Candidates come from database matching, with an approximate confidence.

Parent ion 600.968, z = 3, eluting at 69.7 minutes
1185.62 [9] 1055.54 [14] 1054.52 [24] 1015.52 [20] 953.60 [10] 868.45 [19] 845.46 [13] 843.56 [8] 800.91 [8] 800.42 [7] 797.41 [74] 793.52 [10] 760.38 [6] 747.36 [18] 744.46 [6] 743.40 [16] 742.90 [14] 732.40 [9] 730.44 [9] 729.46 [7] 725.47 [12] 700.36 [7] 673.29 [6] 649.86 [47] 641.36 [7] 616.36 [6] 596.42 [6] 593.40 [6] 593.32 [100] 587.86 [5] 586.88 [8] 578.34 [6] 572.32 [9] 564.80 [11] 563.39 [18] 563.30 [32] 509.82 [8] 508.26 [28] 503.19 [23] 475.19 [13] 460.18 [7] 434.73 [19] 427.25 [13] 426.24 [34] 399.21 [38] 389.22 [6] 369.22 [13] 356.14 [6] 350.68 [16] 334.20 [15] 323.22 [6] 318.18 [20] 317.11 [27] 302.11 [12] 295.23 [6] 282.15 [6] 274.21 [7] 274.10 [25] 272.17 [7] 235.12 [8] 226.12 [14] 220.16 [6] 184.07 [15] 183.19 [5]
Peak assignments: 272.17 is y2 +PR | 369.22 is y3 +P | 426.24 is y4 +G | 563.30 is y5 +H | 282.15 is y5 2+ | 700.36 is y6 +H | 350.68 is y6 2+ | 797.41 is y7 +P | 399.21 is y7 2+ | 868.45 is y8 +A | 434.73 is y8 2+ | 1015.52 is y9 +F | 508.26 is y9 2+ | 564.80 is y10 2+ +L | 1185.62 is y11 +G | 593.32 is y11 2+ | 649.86 is y12 2+ +L | 742.90 is y13 2+ +W | 800.42 is y14 2+ +D | 317.11 is b3 +[+43.0058]-SAD | 503.19 is b4 +W | 673.29 is b6 +LG | 184.07 is b2-H2O | 475.19 is a4 | 235.12 is internal PH | 302.11 is internal DW | 318.18 is internal GLF | 389.22 is internal GLFA | 743.40 is y13 2+ isotope | 800.91 is y14 2+ isotope
Rank 1: [+43.0058]-SADWLGLFAPHHGPPR
Assignment confidence: firm
Mods: carbamylation on the N-terminus
Calculated monoisotopic mass: 1799.8856 Da
Share of listed intensity explained: 66%
Bond coverage: 13 of 15
Source protein: Acyl-coenzyme A diphosphatase NUDT19 (NUDT19, A8MXV4)
Residues: 73-88
Organism: Homo sapiens
Neutral mass: 1799.882 Da
Stretches of unproven order: S1-A2, P15-R16

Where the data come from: The specimen is from Homo sapiens. Recorded for this sample: strain: BT-474; material: cultured breast cancer cells; extract: full proteome, hydrophilic strong anion exchange fractionation; fraction: 10. For digestion, trypsin was used. Peptides were fragmented with HCD.